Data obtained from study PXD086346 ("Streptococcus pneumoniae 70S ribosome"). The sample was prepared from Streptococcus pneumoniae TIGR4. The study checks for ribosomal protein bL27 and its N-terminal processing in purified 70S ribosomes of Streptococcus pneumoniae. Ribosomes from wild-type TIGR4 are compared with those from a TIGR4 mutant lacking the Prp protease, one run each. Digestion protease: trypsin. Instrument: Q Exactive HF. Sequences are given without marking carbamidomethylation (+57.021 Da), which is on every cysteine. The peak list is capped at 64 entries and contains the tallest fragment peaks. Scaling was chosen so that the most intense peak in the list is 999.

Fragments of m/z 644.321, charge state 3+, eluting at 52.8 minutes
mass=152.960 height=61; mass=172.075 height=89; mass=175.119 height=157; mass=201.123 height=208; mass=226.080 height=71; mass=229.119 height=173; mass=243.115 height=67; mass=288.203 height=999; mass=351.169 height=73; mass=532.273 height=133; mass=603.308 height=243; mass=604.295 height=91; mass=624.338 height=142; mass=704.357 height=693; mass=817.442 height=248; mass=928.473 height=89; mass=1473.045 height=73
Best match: VETNGASGVGNQLTAEDIR
ID confidence: probable
Mods: none; Molecular formula: C78H131N25O32; Cleavages seen: 7 of 18; Source protein: PTS system, fructose specific IIABC components (SP_0877, A0A0H2UPH7); Position in protein: 201-219; Observed mass: 1929.941 Da; Stretches of unproven order: V1-E2, T3-Q12, E16-D17
Fragment assignments: 288.203 y2 | 704.357 y6 | 817.442 y7 | 603.308 y5 | 201.123 a2 | 229.119 b2 | 175.119 y1 | 532.273 y4 | 928.473 y8-17